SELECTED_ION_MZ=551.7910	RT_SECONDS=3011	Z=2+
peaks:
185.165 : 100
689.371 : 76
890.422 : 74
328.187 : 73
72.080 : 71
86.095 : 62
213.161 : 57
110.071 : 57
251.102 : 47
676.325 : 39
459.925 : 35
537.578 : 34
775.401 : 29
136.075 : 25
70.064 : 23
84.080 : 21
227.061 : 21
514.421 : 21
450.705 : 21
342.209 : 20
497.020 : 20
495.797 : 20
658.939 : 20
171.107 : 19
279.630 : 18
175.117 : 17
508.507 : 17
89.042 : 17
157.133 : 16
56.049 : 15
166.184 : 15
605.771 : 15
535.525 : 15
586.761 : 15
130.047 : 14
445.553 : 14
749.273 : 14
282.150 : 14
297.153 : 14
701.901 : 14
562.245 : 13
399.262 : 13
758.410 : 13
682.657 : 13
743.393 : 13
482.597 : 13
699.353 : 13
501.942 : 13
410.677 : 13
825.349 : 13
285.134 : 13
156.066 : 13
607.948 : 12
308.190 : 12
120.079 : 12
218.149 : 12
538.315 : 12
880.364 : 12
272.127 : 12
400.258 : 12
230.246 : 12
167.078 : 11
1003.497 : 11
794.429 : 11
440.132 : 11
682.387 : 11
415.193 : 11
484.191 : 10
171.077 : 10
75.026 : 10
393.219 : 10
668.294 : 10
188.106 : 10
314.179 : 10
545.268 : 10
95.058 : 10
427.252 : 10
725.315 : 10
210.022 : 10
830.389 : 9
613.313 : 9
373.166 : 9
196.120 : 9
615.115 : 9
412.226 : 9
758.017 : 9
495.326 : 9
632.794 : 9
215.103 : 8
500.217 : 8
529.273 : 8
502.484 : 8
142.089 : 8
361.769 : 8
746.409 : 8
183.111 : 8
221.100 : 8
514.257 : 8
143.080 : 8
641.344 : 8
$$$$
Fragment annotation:
ion	m/z
y1 +R	175.117
y6	676.325
y7 +V	775.401
y8 +D	890.422
y9 +L	1003.497
b2 +VL	213.161
b3 +D	328.187
b4 +V	427.252
b6 +GE	613.313
a2	185.165
a4	399.262
V immonium	72.080
L/I immonium	86.095
Leading candidate: VLDVGELSDR, probability 0.99
Mods: none
Chemical formula: C46H79N13O18
Calculated monoisotopic mass: 1101.5666 Da
Mass error: +0.8 ppm
Matched intensity: 31%
Bonds covered: 6 of 9
Residues the ladder does not order: G5-E6, L7-D9

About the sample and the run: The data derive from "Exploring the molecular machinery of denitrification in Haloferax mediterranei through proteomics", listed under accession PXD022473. Sample source (organism): Haloferax mediterranei ATCC 33500. Sample details: strain: R-4 (ATCC 33500); material: membrane fraction (detergent micelles); genotype: wild type; treatment: anaerobic with 50 mM nitrate (denitrifying); time: 6 days anaerobic incubation; medium: 20% salt water with 0.5% yeast extract; extract: Triton X-100 solubilised membrane proteins; method: reversed-phase peptide LC, positive ESI QTOF, Auto MS/MS. Peptides were generated by digestion with trypsin. Fragmentation method: CID.